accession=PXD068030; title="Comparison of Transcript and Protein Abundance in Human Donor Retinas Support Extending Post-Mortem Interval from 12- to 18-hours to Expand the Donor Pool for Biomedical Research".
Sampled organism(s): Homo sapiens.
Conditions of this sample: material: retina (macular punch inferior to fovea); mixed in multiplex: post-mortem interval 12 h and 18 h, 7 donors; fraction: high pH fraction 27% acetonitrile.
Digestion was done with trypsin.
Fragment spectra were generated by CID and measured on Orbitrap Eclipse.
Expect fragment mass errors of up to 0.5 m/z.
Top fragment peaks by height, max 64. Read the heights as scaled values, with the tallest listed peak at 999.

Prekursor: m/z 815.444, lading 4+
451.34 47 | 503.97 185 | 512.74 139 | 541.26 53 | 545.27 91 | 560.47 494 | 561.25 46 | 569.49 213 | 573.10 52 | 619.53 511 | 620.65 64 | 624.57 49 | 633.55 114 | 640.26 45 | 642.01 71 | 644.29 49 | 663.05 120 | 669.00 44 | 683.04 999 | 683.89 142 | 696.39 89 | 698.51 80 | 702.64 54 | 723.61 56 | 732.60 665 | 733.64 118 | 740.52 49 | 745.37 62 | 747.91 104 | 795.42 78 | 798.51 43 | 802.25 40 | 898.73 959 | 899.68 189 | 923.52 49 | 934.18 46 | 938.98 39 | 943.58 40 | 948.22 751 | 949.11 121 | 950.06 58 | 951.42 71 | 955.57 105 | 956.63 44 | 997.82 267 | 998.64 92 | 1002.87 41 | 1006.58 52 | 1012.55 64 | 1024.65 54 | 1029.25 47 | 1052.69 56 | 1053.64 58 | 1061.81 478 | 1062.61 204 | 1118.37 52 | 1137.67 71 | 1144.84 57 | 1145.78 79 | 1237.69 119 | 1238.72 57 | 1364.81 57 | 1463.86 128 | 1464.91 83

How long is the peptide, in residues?
Residue count: 27.

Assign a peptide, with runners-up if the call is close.
[TMTpro]-DLYVQTLQVVPAESSSPQGPLTVLQER
Certainty: almost certain

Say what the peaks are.
683.04 (b9(2+)) | 898.73 (y17(2+)) | 948.22 (y18(2+)) | 732.60 (b10(2+)) | 619.53 (y11(2+)) | 1061.81 (y20(2+)) | 997.82 (y19(2+)) | 569.49 (b7(2+)) | 1463.86 (b10) | 663.05 (y12(2+)) | 1237.69 (y11) | 633.55 (b8(2+)) | 955.57 (y8) | 545.27 (y4) | 696.39 (b3) | 1464.91 (b10 isotope) | 795.42 (b4) | 1137.67 (b7) | 1012.55 (y9) | 745.37 (y6) | 1238.72 (y11 isotope) | 1364.81 (b9) | 1024.65 (b6) | 1006.58 (b6-18) | 644.29 (y5) | 923.52 (b5) | 956.63 (y8 isotope) | 938.98 (y18-18(2+))

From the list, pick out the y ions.
y4, y5, y6, y8, y9, y11, y12, y17, y18, y19 and y20.